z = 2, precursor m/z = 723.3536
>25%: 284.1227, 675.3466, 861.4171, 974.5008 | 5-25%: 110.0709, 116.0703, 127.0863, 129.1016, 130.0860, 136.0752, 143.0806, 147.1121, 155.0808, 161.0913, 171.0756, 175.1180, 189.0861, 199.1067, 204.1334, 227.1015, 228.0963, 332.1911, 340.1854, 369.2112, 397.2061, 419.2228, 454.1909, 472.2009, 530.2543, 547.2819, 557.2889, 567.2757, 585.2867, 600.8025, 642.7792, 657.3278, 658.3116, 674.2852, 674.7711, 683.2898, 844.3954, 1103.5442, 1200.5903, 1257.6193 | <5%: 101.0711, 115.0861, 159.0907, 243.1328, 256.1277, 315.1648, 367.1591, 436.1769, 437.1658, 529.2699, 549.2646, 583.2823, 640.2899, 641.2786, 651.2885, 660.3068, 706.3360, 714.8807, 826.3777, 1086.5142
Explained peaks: y1 (147.1121), y2 (204.1334), y3 (332.1911), y4 (419.2228), y5 (547.2819), y7 (861.4171), y8 (974.5008), y9 (1103.5442), y10 (1200.5903), y10++ (600.8025), y11 (1257.6193), b2 (189.0861), b5 (472.2009), b6 (585.2867), y1-H2O (129.1016), y1-NH3 (130.0860), y3-NH3 (315.1648), y5-H2O (529.2699), y5-NH3 (530.2543), y6-H2O (657.3278), y6-NH3 (658.3116), y7-NH3 (844.3954), y9-NH3 (1086.5142), b2-H2O (171.0756), b3-H2O (228.0963), b5-H2O (454.1909), b6-H2O (567.2757), a2 (161.0913), a6 (557.2889), GP-CO internal (127.0863), GP internal (155.0808), PE-CO internal (199.1067), PE internal (227.1015), EI internal (243.1328), TGP internal (256.1277), GPE internal (284.1227), PEI internal (340.1854), GPEI internal (397.2061), Imm-Q (101.0711), Imm-W (159.0907)
Candidate: STGPEIWQQSQGK (very strong)
Modified residues: none; Elemental formula: C62H96N18O22; Species: Vibrio cholerae; Observed mass: 1444.693 Da; Order not shown by the fragments: S1-T2, W7-Q8

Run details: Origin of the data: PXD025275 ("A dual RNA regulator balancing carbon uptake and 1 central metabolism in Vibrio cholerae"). Sample species: Vibrio cholerae O1 biovar El Tor str. N16961. Experimental condition: material: cell lysate immunoprecipitate; genotype: wild type with SPA-tagged vcdP over-expression plasmid; treatment: anti-FLAG pull-down; medium: LB; time: mid-log phase. The peptides result from digestion with trypsin. Instrument = Q Exactive Plus; fragmentation = HCD.